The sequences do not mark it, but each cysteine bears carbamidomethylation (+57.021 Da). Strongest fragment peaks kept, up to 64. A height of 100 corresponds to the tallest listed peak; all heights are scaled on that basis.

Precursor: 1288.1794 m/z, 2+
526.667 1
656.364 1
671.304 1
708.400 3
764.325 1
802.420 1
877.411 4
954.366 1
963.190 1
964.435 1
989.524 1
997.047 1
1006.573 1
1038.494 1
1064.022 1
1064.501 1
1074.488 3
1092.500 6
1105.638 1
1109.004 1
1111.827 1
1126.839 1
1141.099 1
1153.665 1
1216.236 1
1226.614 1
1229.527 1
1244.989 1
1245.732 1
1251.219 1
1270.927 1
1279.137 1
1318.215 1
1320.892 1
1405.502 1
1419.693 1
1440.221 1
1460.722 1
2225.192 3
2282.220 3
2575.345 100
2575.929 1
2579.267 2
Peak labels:
y6+	708.400
b7+	764.325
b8+	877.411
b9+	964.435
y19++	1006.573
a10+	1064.501
b10-H2O+	1074.488
b10+	1092.500
y10+	1105.638
y22++	1141.099
parent+	2575.345
Best candidate: FFGPDAEISQPPALGQLVSLYLGR, 90%
Modifications: none; Monoisotopic mass: 2574.3482 Da; Explained intensity: 74%; Cleavages seen: 8 of 23; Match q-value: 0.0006; From protein: Ribosome quality control complex subunit TCF25 (Tcf25, Q8R3L2); Location: 482-505; Observed mass: 2574.344 Da

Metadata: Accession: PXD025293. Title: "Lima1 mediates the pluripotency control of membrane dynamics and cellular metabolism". The biological material was derived from Mus musculus. Recorded for this sample: treatment: proximity-dependent biotinylation of Lima1 interactors; extract: anti-biotin antibody enrichment of biotinylated peptides. The proteins were cleaved with trypsin. Instrument | timsTOF Pro. Note that fragments of known charge are reported as if singly charged.